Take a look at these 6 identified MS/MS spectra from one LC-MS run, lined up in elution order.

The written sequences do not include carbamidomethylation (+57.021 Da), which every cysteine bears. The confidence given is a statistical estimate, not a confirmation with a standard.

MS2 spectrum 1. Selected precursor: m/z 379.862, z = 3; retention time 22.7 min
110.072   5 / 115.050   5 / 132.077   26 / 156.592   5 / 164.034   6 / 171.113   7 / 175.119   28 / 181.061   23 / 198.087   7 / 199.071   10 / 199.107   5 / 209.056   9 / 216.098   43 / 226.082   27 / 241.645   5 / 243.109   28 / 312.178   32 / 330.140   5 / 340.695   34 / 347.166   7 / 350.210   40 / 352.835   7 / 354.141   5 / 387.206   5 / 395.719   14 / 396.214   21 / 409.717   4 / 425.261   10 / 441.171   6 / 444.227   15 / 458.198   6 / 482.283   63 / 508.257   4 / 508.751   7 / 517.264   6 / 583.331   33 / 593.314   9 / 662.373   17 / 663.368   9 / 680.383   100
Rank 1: SQNQPTGIHR (prob. 99%)
Theoretical neutral mass: 1136.5687 Da | Precursor neutral mass: 1136.564 Da
Assignments:
175.119,y1
312.178,y2
156.592,y2 2+
425.261,y3
482.283,y4
241.645,y4 2+
583.331,y5
680.383,y6
340.695,y6 2+
216.098,b2
330.140,b3
458.198,b4
662.373,y6-H2O
395.719,y7-H2O 2+
396.214,y7-NH3 2+
517.264,y9-NH3 2+
198.087,b2-H2O
199.071,b2-NH3
441.171,b4-NH3
171.113,int. GI
199.107,int. PT
243.109,int. QN
110.072,imm H

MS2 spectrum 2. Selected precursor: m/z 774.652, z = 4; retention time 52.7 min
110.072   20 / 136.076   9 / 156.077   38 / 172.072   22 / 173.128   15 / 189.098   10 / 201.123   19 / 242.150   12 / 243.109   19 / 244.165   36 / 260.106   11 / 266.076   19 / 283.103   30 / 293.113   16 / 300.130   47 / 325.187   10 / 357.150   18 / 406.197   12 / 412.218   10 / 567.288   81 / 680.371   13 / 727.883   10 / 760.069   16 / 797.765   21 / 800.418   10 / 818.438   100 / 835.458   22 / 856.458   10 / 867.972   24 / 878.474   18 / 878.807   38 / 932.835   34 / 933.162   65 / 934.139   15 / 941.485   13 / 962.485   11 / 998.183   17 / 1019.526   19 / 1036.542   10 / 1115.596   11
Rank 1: NGQYELIIQLHEKEQHVQDIIPINSH (prob. 99%)
Theoretical neutral mass: 3094.5836 Da | Precursor neutral mass: 3094.579 Da
Assignments:
156.077,y1
243.109,y2
357.150,y3
567.288,y5
680.371,y6
1036.542,y9
962.485,y16 2+
760.069,y19 3+
797.765,y20 3+
835.458,y21 3+
878.474,y22 3+
932.835,y23 3+
172.072,b2
300.130,b3
283.103,b3-NH3
242.150,int. IQ
293.113,int. YE
325.187,int. PIN
406.197,int. YEL
412.218,int. PINS
110.072,imm H
136.076,imm Y
878.807,y22 3+ isotope
933.162,y23 3+ isotope

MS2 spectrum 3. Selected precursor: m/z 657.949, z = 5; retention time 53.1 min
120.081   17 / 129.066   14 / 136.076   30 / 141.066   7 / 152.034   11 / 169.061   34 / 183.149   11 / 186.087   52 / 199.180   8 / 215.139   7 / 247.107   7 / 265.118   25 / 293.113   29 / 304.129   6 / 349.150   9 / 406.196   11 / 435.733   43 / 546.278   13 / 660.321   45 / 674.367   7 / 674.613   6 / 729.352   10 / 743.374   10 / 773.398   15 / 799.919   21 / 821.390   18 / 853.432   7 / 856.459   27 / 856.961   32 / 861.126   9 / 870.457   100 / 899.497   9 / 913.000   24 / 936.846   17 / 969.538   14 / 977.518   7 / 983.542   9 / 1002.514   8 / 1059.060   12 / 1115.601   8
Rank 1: GQYELIIQLHEKEQHVQDIIPINSHFR selected as M+1 (prob. 90%)
Theoretical neutral mass: 3283.7102 Da | Precursor neutral mass: 3284.709 Da (M+1 peak)
Assignments:
546.278,y4
660.321,y5
773.398,y6
870.457,y7
435.733,y7 2+
983.542,y8
861.126,y21 3+
186.087,b2
349.150,b3
853.432,y7-NH3
169.061,b2-NH3
265.118,int. YE-CO
293.113,int. YE
406.196,int. YEL
120.081,imm F
136.076,imm Y

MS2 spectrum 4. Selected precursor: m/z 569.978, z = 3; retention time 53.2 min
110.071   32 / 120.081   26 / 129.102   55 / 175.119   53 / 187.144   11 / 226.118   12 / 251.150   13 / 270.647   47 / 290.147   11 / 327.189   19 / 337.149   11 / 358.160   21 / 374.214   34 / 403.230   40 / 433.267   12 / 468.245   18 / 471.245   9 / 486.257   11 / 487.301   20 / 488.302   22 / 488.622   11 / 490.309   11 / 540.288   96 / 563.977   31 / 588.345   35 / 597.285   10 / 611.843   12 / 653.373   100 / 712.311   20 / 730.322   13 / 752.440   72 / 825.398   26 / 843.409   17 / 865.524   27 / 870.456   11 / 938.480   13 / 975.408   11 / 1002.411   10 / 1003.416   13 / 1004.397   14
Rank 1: EDKIEDILVLHLDR (prob. 99%)
Theoretical neutral mass: 1706.9203 Da | Precursor neutral mass: 1706.912 Da
Assignments:
175.119,y1
290.147,y2
403.230,y3
540.288,y4
270.647,y4 2+
653.373,y5
327.189,y5 2+
752.440,y6
865.524,y7
433.267,y7 2+
611.843,y10 2+
488.622,y12 3+
486.257,b4
730.322,b6
843.409,b7
468.245,b4-H2O
597.285,b5-H2O
712.311,b6-H2O
825.398,b7-H2O
938.480,b8-H2O
563.977,parent-H2O 3+
251.150,int. LH
358.160,int. IED
471.245,int. IEDI
110.071,imm H

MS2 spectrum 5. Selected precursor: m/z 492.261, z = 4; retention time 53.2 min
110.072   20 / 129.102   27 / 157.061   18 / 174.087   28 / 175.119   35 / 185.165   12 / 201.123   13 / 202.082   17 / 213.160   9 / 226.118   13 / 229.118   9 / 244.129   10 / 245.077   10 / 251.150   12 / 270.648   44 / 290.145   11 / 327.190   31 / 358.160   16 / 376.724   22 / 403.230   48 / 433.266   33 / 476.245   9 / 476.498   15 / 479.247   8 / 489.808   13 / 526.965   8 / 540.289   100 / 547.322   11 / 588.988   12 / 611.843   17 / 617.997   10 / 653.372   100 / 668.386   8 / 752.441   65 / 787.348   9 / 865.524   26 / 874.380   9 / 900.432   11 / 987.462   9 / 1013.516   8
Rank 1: NSGEDKIEDILVLHLDR (prob. 99%)
Theoretical neutral mass: 1965.0167 Da | Precursor neutral mass: 1965.015 Da
Assignments:
175.119,y1
290.145,y2
403.230,y3
540.289,y4
270.648,y4 2+
653.372,y5
327.190,y5 2+
752.441,y6
376.724,y6 2+
865.524,y7
433.266,y7 2+
489.808,y8 2+
547.322,y9 2+
611.843,y10 2+
668.386,y11 2+
526.965,y13 3+
588.988,y15 3+
617.997,y16 3+
202.082,b2
174.087,a2
185.165,int. LV-CO
201.123,int. DI-CO
213.160,int. LV
229.118,int. DI
244.129,int. DK
245.077,int. ED
251.150,int. LH
358.160,int. IED
110.072,imm H

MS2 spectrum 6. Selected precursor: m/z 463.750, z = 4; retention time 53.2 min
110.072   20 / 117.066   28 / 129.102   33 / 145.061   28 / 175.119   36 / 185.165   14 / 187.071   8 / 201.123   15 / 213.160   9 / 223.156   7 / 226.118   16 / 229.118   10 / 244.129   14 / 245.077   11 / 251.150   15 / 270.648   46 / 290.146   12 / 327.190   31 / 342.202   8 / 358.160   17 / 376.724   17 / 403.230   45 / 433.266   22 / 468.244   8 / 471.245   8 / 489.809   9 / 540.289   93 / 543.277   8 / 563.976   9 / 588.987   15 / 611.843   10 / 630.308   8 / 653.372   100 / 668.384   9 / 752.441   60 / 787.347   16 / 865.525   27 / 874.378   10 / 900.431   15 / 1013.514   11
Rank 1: SGEDKIEDILVLHLDR (prob. 99%)
Theoretical neutral mass: 1850.9738 Da | Precursor neutral mass: 1850.971 Da
Assignments:
175.119,y1
290.146,y2
403.230,y3
540.289,y4
270.648,y4 2+
653.372,y5
327.190,y5 2+
752.441,y6
376.724,y6 2+
865.525,y7
433.266,y7 2+
489.809,y8 2+
611.843,y10 2+
668.384,y11 2+
588.987,y15 3+
145.061,b2
630.308,b6
874.378,b8
117.066,a2
185.165,int. LV-CO
187.071,int. GE
201.123,int. DI-CO
213.160,int. LV
223.156,int. LH-CO
229.118,int. DI
244.129,int. DK
245.077,int. ED
251.150,int. LH
342.202,int. DIL
358.160,int. IED
471.245,int. IEDI
110.072,imm H

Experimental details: Taxon: Homo sapiens. Method used for fragmentation: HCD.